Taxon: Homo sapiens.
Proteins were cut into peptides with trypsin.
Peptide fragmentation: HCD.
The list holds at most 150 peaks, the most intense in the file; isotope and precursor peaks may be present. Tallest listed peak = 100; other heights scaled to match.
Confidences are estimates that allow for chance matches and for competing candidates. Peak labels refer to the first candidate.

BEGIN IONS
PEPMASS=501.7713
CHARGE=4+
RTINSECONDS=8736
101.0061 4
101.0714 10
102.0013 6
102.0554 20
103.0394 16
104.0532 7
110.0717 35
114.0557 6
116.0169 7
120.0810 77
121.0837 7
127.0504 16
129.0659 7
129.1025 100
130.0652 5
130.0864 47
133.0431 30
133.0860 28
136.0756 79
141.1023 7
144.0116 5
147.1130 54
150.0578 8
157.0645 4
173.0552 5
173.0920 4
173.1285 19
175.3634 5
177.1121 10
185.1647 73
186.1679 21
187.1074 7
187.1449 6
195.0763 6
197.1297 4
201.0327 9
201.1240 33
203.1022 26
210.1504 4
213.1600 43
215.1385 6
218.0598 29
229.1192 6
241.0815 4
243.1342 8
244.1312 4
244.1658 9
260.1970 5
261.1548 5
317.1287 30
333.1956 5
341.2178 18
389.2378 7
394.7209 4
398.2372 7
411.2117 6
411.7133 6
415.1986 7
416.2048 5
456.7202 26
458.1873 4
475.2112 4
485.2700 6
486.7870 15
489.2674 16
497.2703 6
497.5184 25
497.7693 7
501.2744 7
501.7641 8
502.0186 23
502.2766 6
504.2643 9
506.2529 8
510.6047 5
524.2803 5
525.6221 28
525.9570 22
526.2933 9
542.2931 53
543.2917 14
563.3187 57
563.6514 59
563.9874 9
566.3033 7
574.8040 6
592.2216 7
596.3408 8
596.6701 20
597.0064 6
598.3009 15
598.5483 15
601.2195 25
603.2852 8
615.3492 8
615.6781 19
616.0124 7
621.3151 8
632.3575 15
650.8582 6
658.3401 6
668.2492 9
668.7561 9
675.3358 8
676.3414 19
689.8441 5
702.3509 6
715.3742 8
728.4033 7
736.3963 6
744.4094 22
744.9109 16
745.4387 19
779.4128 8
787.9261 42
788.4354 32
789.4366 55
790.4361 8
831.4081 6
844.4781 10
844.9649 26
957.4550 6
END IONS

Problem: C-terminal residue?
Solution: Residue: lysine (K).

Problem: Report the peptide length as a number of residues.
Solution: Residues: 17.

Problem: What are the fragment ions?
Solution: 147.1130 y1+, 389.2378 y3+, 504.2643 y4+, 632.3575 y5+, 745.4387 y6+, 486.7870 y8++, 744.4094 y12++, 787.9261 y13++, 525.6221 y13+++, 844.4781 y14++, 563.3187 y14+++, 596.3408 y15+++, 615.3492 y16+++, 218.0598 b2+, 317.1287 b3+, 129.1025 y1-H2O+, 130.0864 y1-NH3+, 779.4128 y13-NH3++, 621.3151 b11-H2O++, 133.0431 a1+, 497.2703 prec-H2O++++, 497.5184 prec-NH3++++, 341.2178 int. VQL, 485.2700 int. QLKD, 101.0714 imm Q, 102.0554 imm E, 120.0810 imm F, 121.0837 imm F iso1, 497.7693 prec-NH3++++ iso1, 525.9570 y13+++ iso1, 526.2933 y13+++ iso2, 563.6514 y14+++ iso1, 563.9874 y14+++ iso2, 744.9109 y12++ iso1

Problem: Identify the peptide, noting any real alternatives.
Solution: C[Carbamidomethyl]GVISPRFDVQLKDLEK - 99%